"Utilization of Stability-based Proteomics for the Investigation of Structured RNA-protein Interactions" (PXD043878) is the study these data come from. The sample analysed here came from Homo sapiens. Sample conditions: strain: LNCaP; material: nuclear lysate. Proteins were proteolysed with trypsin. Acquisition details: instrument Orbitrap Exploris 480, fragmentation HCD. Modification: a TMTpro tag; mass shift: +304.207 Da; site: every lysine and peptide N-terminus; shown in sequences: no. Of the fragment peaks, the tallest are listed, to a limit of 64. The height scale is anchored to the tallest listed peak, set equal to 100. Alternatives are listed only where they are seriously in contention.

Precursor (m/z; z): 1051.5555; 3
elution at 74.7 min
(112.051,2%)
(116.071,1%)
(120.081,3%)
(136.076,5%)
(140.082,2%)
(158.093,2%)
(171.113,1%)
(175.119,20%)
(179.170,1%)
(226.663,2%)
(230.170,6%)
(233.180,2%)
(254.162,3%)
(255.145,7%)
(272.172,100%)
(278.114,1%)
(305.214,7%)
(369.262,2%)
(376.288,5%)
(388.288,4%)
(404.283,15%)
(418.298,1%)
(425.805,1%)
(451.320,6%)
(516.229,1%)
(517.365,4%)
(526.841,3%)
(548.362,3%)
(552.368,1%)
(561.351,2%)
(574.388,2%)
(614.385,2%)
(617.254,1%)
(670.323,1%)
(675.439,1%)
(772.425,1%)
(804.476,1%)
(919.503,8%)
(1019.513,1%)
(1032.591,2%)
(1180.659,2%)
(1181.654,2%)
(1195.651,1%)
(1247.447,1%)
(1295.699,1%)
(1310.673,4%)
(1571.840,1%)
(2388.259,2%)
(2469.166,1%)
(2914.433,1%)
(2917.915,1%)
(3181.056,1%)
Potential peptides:
#1 VLGTEDLYDYIDKYNIELDPR | 99%
Modified residues: only the fixed ones; Formula: C131[13C]14H224N28[15N]4O45; Monoisotopic mass: 3151.6574 Da; Precursor error: -4.0 ppm; Explained intensity: 76%; Backbone bonds with an ion: 12 of 20; Protein: Casein kinase II subunit alpha (CSNK2A1, P68400); Precursor neutral mass: 3151.645 Da
Labelled peaks:
y2	272.172
y1	175.119
b1	404.283
b6	919.503
y2-NH3	255.145
tag ion	305.214
a1	376.288
Imm-Y	136.076
b2	517.365
b9	1310.673
y2-H2O	254.162
y1-NH3	158.093
b7	1032.591
b3	574.388
b5	804.476
int(YN)	278.114
y8	1019.513
b8	1195.651
b4	675.439
int(LG)	171.113